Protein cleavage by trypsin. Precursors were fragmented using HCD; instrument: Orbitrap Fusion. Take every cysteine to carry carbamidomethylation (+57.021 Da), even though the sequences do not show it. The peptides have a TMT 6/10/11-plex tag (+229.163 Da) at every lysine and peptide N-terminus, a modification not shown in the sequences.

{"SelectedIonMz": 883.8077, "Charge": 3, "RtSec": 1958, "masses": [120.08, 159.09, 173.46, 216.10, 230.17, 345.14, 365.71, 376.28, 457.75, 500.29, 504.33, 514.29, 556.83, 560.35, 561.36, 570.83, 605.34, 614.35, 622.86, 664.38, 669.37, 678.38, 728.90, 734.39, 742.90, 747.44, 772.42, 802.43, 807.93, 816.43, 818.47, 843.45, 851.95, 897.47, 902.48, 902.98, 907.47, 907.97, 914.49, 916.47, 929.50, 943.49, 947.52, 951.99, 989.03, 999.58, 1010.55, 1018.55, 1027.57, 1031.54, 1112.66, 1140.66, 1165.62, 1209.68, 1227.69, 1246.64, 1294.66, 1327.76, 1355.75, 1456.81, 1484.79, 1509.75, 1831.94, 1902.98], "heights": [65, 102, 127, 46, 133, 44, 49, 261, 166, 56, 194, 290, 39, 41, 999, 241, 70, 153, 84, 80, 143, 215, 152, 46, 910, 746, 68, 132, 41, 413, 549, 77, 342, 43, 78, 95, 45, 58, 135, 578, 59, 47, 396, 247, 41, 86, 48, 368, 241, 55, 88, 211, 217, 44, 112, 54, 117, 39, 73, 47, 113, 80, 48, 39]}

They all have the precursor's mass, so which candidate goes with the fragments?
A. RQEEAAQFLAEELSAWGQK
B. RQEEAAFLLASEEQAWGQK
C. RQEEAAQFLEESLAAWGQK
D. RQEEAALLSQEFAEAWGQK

D
Count of matched b and y ions: 13 for A, 13 for B, 13 for C and 30 for D.

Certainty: 99%
Assignments: immonium F (120.08), immonium W (159.09), internal SQ (216.10), whole tag (230.17), internal SQE (345.14), y4-NH3 2+ (365.71), y1 (376.28), b6 2+ (457.75), y2 (504.33), b7 2+ (514.29), y3 (561.36), b8 2+ (570.83), b9-H2O 2+ (605.34), b9 2+ (614.35), b10-H2O 2+ (669.37), b10 2+ (678.38), b11-NH3 2+ (734.39), b11 2+ (742.90), y4 (747.44), b4 (772.42), b12-NH3 2+ (807.93), b12 2+ (816.43), y5 (818.47), b5 (843.45), b13 2+ (851.95), b6-NH3 (897.47), b14-H2O 2+ (907.47), b14-NH3 2+ (907.97), b6 (914.49), b14 2+ (916.47), y6-H2O (929.50), b15-NH3 2+ (943.49), y6 (947.52), b15 2+ (951.99), a7 (999.58), b7-NH3 (1010.55), y7 (1018.55), b7 (1027.57), a8 (1112.66), b8 (1140.66), y8 (1165.62), b9-H2O (1209.68), b9 (1227.69), y9 (1294.66), b10 (1355.75), a11 (1456.81), b11 (1484.79), y11 (1509.75), b14 (1831.94), b15 (1902.98)